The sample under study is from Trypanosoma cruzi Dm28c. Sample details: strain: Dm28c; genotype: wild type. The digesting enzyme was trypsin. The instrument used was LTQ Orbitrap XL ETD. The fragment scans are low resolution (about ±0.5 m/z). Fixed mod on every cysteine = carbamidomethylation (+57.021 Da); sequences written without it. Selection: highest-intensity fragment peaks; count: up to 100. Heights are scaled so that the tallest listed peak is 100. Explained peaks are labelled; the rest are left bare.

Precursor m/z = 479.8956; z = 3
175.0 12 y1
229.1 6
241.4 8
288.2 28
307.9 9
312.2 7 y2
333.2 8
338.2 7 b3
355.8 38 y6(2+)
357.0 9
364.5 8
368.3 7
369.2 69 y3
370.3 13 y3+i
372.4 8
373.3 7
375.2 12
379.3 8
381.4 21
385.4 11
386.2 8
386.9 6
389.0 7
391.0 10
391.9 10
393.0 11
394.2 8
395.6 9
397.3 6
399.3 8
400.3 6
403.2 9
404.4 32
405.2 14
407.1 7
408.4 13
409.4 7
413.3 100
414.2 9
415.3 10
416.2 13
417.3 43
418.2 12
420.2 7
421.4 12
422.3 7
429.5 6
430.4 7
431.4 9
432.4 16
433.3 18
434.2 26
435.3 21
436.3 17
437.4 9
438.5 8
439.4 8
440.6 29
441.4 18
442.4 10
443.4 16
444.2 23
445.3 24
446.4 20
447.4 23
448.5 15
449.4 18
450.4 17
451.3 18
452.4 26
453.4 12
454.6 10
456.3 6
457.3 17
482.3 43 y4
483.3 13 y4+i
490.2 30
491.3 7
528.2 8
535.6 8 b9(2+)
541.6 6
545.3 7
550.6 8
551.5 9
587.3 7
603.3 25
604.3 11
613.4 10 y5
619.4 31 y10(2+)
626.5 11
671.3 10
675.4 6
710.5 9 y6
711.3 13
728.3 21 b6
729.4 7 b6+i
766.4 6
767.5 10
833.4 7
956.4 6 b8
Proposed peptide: SLHEM(+15.99)NPMLGHR
Confidence: very high
Mods: oxidation on M5 | Molecular formula: C59H96N20O18S2 | Precursor mass error: -0.2 ppm | Share of listed intensity explained: 20% | Source protein: pyruvate, phosphate dikinase (TCDM_00696, V5BBD4) | Residues: 680-691 | Taxon: Trypanosoma cruzi | Neutral mass: 1436.665 Da | Order not fixed by the main ion series: S1-L2, E4-N6